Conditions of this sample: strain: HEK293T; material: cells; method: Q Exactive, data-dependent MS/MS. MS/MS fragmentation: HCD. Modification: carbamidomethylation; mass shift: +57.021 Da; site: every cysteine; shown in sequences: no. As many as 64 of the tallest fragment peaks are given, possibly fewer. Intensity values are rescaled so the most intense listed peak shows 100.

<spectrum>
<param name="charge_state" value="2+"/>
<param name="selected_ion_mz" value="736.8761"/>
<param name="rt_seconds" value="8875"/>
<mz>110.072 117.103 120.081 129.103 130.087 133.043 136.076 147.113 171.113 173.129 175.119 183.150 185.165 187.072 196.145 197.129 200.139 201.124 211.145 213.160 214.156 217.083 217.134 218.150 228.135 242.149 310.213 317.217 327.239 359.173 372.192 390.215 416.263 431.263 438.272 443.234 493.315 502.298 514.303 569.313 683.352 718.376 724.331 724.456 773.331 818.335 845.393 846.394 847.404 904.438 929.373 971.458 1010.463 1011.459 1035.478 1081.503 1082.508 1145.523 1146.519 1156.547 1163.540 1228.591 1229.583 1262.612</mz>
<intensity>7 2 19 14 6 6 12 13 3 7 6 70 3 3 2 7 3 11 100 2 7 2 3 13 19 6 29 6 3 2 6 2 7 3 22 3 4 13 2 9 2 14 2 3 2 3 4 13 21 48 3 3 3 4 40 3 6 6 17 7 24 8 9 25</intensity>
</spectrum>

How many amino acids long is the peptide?
14 residues.

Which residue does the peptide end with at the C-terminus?
K = lysine.

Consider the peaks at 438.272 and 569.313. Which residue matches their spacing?
gap=131.041; residue=methionine (M); residue mass=131.040

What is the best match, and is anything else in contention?
PLVQMGETDANVAK 99%

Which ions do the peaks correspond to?
m/z 147.113: y1 +K
m/z 218.150: y2 +A
m/z 317.217: y3 +V
m/z 431.263: y4 +N
m/z 502.298: y5 +A
m/z 718.376: y7 +TD
m/z 904.438: y9 +GE
m/z 1035.478: y10 +M
m/z 1163.540: y11 +Q
m/z 1262.612: y12 +V
m/z 211.145: b2 +PL
m/z 310.213: b3 +V
m/z 438.272: b4 +Q
m/z 569.313: b5 +M
m/z 971.458: b9
m/z 1156.547: b11 +AN
m/z 129.103: y1-H2O
m/z 130.087: y1-NH3
m/z 200.139: y2-H2O
m/z 201.124: y2-NH3
m/z 1145.523: y11-H2O
m/z 1146.519: y11-NH3
m/z 183.150: a2
m/z 171.113: internal-VA
m/z 185.165: internal-LV-CO
m/z 187.072: internal-GE
m/z 213.160: internal-LV
m/z 217.083: internal-TD
m/z 228.135: internal-VQ
m/z 359.173: internal-VQM

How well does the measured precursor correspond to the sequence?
+2.4 ppm, based on a calculated m/z of 736.8743.

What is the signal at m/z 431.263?
m/z 431.263 = y4; the last 4 residues (NVAK), charge 1+.

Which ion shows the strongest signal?
Peak m/z 211.145 -> b2: the first 2 residues (PL), charge 1+.

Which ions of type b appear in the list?
b2, b3, b4, b5, b9 and b11.